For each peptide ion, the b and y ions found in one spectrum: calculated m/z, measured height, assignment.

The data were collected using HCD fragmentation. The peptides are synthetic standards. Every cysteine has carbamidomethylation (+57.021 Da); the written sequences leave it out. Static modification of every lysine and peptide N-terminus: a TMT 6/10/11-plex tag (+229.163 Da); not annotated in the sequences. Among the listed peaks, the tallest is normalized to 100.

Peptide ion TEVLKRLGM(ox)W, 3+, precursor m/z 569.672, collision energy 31
205.097 100 y1
331.218 25 b1
352.133 25 y2
460.260 100 b2
515.339 100 b5^2+
559.329 75 b3
624.378 50 y8^2+
688.900 50 y9^2+

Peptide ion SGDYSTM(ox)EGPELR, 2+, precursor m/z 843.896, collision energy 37
175.119 48 y1
288.203 70 y2
317.202 18 b1
374.224 8 b2
489.251 100 b3
514.298 8 y4
571.320 80 y5
652.314 18 b4
700.362 10 y6
739.346 20 b5
840.394 22 b6
987.429 2 b7
1116.472 5 b8
1173.493 5 b9
1198.541 5 y10

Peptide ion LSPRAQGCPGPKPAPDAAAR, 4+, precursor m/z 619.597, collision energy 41
175.119 55 y1
246.156 4 y2
300.659 4 y6^2+
317.193 4 y3
342.224 9 b4^2+
343.254 15 b1
377.742 2 b5^2+
388.230 100 y4
430.286 25 b2
441.772 2 b6^2+
459.600 2 y12^3+
470.282 5 b7^2+
503.257 4 y5
550.298 16 b8^2+
563.333 3 y9^2+
569.996 20 b12^3+
598.316 1 y16^3+
598.824 2 b9^2+
600.310 28 y6
611.859 10 y10^2+
626.026 8 b14^3+
627.335 15 b10^2+
640.370 8 y11^2+
671.347 8 y7
675.861 3 b11^2+
688.896 24 y12^2+
696.719 21 b16^3+
711.711 3 y19^3+
720.398 5 b17^3+
744.077 5 b18^3+
767.756 5 b19^3+
768.400 70 y8
768.911 3 y13^2+
797.422 4 y14^2+
854.490 2 b12^2+
896.970 2 y16^2+
939.557 2 b7
1023.547 2 y18^2+
1099.588 3 b8
1125.658 2 y9
1253.662 3 b10
1350.715 1 b11
1376.785 1 y12

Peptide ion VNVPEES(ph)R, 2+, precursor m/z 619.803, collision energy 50
175.119 29 y1
329.239 37 b1
443.282 100 b2
542.350 30 b3
768.445 3 b5

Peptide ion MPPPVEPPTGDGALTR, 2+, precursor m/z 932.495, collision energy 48
175.119 39 y1
276.167 9 y2
361.211 42 b1
389.251 5 y3
444.233 4 y9^2+
458.263 8 b2
460.288 4 y4
492.759 6 y10^2+
517.309 100 y5
632.336 4 y6
689.358 7 y7
790.405 7 y8
887.458 12 y9
984.511 27 y10
1113.553 2 y11
1309.675 3 y13

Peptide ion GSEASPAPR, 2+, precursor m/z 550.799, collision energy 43
175.119 100 y1
272.172 38 y2
440.262 20 y4
503.266 40 b3
574.303 41 b4
598.331 24 y6
661.335 70 b5
829.425 31 b7
926.478 15 b8